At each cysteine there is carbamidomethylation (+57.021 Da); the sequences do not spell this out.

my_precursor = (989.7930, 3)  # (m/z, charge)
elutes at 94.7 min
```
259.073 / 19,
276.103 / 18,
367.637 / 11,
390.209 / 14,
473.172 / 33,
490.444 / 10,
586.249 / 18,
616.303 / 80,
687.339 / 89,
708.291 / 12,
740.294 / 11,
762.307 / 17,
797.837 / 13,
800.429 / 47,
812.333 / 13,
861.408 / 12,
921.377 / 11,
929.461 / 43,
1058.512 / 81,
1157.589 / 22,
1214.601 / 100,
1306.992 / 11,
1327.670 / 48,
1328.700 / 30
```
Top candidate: QM(ox)VDIYNHYNCSVLGVEEIAPEQSR (90%)
Modified residues: oxidation on M2
Monoisotopic mass: 2966.3539 Da
Explained intensity: 84%
Backbone bonds with an ion: 10 of 24
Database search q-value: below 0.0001
Protein: UTP--glucose-1-phosphate uridylyltransferase (galU, Q1LK18)
Measured neutral mass: 2966.357 Da
Order taken from the database: Q1-M2, V3-V13, P21-E22, Q23-R25
Peaks accounted for: y11+ (1214.601), y6+ (687.339), y9+ (1058.512), y5+ (616.303), y12+ (1327.670), y7+ (800.429), y8+ (929.461), b4-NH3+ (473.172), y10+ (1157.589), b2-NH3+ (259.073), b2+ (276.103), b5-NH3+ (586.249), b12-H2O++ (762.307), y3+ (390.209), b13-NH3++ (812.333)

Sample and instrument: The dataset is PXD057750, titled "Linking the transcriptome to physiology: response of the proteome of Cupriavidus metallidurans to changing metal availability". The biological material was derived from Cupriavidus metallidurans CH34. Experimental condition: medium: Tris-buffered mineral salt medium with sodium gluconate. Proteolytic enzyme: trypsin. MS instrument: Orbitrap Exploris 480 | fragmentation: HCD.